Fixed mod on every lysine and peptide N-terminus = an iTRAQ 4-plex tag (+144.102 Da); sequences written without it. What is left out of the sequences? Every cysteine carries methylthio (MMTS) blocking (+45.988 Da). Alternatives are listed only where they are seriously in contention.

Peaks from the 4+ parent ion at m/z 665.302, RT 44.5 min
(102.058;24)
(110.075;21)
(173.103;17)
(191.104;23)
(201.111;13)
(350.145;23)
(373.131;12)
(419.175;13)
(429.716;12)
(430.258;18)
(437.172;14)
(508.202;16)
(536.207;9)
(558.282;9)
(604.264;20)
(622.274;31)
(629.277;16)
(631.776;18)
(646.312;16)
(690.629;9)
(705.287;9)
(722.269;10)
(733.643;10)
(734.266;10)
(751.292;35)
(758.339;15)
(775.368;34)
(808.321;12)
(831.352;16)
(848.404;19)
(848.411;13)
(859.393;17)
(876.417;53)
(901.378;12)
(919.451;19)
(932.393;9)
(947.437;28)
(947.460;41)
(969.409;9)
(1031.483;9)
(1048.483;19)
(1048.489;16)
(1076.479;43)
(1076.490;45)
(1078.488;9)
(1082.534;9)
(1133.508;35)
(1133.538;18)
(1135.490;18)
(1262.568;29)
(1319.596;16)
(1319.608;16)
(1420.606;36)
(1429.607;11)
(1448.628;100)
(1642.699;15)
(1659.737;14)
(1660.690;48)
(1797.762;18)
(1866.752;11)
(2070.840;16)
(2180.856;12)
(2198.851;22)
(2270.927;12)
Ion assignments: 191.10 [y2 +TA] | 430.26 [b2 +ER] | 775.37 [b5 +SEE] | 876.42 [b6 +T] | 947.46 [b7 +A] | 1076.49 [b8 +E] | 1133.51 [b9 +G] | 1262.57 [b10 +E] | 631.78 [b10++] | 1319.60 [b11 +G] | 1448.63 [b12 +E] | 1660.69 [b14 +PD] | 1797.76 [b15 +H] | 690.63 [b18+++ +SAN] | 733.64 [b19+++ +E] | 1135.49 [b20++ +A] | 758.34 [b5-NH3] | 859.39 [b6-NH3] | 429.72 [b6-H2O++] | 1642.70 [b14-H2O] | 1866.75 [b16-H2O] | 969.41 [b17-H2O++] | 350.15 [int(PDH)]
Rank 1: ERSEETAEGEGEPDHSANEAVVTA
How sure: 99%
Lower-ranked matches: none found
Mods: only the fixed ones | Calculated monoisotopic mass: 2657.1811 Da | Cleavages seen: 15 of 23 | Source protein: Small ribosomal subunit protein bS6 (rpsF, B5EPA0) | Taxon: Acidithiobacillus ferrooxidans | Order not fixed by the main ion series: E1-R2, S3-E5, P13-D14, S16-N18, T23-A24

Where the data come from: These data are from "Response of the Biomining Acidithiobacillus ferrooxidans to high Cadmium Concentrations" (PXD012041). This one is from Acidithiobacillus ferrooxidans ATCC 53993. Sample details: strain: ATCC 53993; material: cells; itraq mix: control (114), adapted to 100 mM CdSO4 (115), 60 min shock in 75 mM CdSO4 (116). Peptides were generated by digestion with trypsin. Spectra from TripleTOF 5600.